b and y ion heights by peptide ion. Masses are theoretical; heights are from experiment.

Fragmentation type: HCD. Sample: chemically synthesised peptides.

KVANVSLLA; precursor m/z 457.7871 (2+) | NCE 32
712.435 = 9999 (b7)
203.139 = 4299 (y2)
599.351 = 3999 (b6)
512.319 = 2500 (b5)
413.251 = 1300 (b4)
825.519 = 700 (b8)
300.179 = 600 (b6++)
299.208 = 400 (b3)
228.171 = 100 (b2)

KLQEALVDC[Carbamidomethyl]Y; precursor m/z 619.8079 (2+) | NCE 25
782.477 = 9999 (b7)
897.504 = 6699 (b8)
342.112 = 6298 (y2)
683.409 = 6298 (b6)
182.081 = 4699 (y1)
457.139 = 4499 (y3)
1057.535 = 3300 (b9)
570.325 = 1999 (b5)
556.207 = 1500 (y4)
449.256 = 1200 (b8++)
370.245 = 1000 (b3)
499.287 = 900 (b4)
391.742 = 800 (b7++)
669.291 = 800 (y5)
529.271 = 500 (b9++)
342.208 = 300 (b6++)
242.186 = 200 (b2)
740.328 = 200 (y6)
869.371 = 200 (y7)

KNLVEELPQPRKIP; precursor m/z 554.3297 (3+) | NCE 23
773.459 = 9999 (b13++)
766.943 = 8300 (y13++)
116.071 = 7201 (y1)
474.803 = 3200 (y8++)
709.922 = 3100 (y12++)
418.261 = 2800 (y7++)
653.380 = 2500 (y11++)
713.383 = 2199 (b6)
826.467 = 1899 (b7)
835.515 = 1600 (y7)
603.846 = 1500 (y10++)
716.917 = 1500 (b12++)
610.404 = 1200 (y5)
229.155 = 900 (y2)
539.324 = 800 (y9++)
356.229 = 600 (b3)
455.298 = 500 (b4)
584.340 = 400 (b5)
243.145 = 300 (b2)
305.705 = 300 (y5++)
357.195 = 300 (b6++)
526.293 = 300 (b9++)

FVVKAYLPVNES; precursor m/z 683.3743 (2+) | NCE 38
247.144 = 9999 (b2)
821.492 = 4333 (b7)
545.345 = 2333 (b5)
349.135 = 2221 (y3)
106.050 = 2110 (y1)
545.257 = 1999 (y5)
708.408 = 1999 (b6)
346.213 = 1666 (b3)
474.307 = 666 (b4)
459.776 = 444 (b8++)
1017.613 = 444 (b9)
235.092 = 333 (y2)
411.250 = 333 (b7++)
448.204 = 222 (y4)
354.708 = 111 (b6++)
658.341 = 111 (y6)
918.545 = 111 (b8)

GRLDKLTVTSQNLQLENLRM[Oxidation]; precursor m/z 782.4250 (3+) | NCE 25
791.408 = 9999 (y6)
919.467 = 9999 (y7)
713.904 = 8886 (b13++)
777.934 = 8886 (b14++)
657.362 = 7778 (b12++)
678.324 = 7778 (y5)
834.476 = 4443 (b15++)
549.281 = 3332 (y4)
898.997 = 3332 (b16++)
1032.551 = 3332 (y8)
1146.594 = 3332 (y9)
166.053 = 2221 (y1)
322.154 = 2221 (y2)
435.238 = 2221 (y3)
600.341 = 2221 (b11++)
883.536 = 2221 (b8)
492.795 = 1111 (b9++)
956.018 = 1111 (b17++)
1012.560 = 1111 (b18++)

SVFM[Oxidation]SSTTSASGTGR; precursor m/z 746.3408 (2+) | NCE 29
1011.470 = 9999 (y11)
924.438 = 4699 (y10)
837.406 = 4299 (y9)
736.358 = 4199 (y8)
635.311 = 3899 (y7)
334.176 = 2300 (b3)
187.108 = 2099 (b2)
548.279 = 1999 (y6)
1158.505 = 1999 (y12)
477.242 = 1800 (y5)
653.291 = 1700 (y13++)
390.210 = 1100 (y4)
175.119 = 1000 (y1)
1305.574 = 1000 (y13)
481.212 = 800 (b4)
232.140 = 600 (y2)
579.756 = 500 (y12++)
1159.494 = 300 (b12)
333.188 = 200 (y3)
568.244 = 200 (b5)

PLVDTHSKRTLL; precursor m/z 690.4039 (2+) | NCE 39
211.144 = 9999 (b2)
717.462 = 4499 (y6)
955.568 = 4399 (y8)
1070.595 = 3601 (y9)
854.521 = 2800 (y7)
1169.664 = 2400 (y10)
630.430 = 1400 (y5)
425.239 = 1300 (b4)
502.335 = 1200 (y4)
427.764 = 1100 (y7++)
478.288 = 1100 (y8++)
585.336 = 900 (y10++)
310.213 = 700 (b3)
132.102 = 600 (y1)
535.801 = 500 (y9++)
641.878 = 500 (y11++)
1282.748 = 500 (y11)
245.186 = 200 (y2)

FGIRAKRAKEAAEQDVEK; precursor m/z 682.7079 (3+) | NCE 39
836.450 = 9999 (b15++)
147.113 = 2700 (y1)
714.907 = 2400 (b13++)
276.155 = 1400 (y2)
650.386 = 1000 (b12++)
778.936 = 900 (b14++)
579.349 = 700 (b10++)
950.505 = 700 (b17++)
375.224 = 600 (y3)
474.282 = 600 (b4)
885.984 = 600 (b16++)
614.867 = 500 (b11++)
514.827 = 400 (b9++)
205.097 = 300 (b2)
415.261 = 300 (b7++)
490.251 = 300 (y4)
673.414 = 200 (b6)
545.319 = 100 (b5)
900.553 = 100 (b8)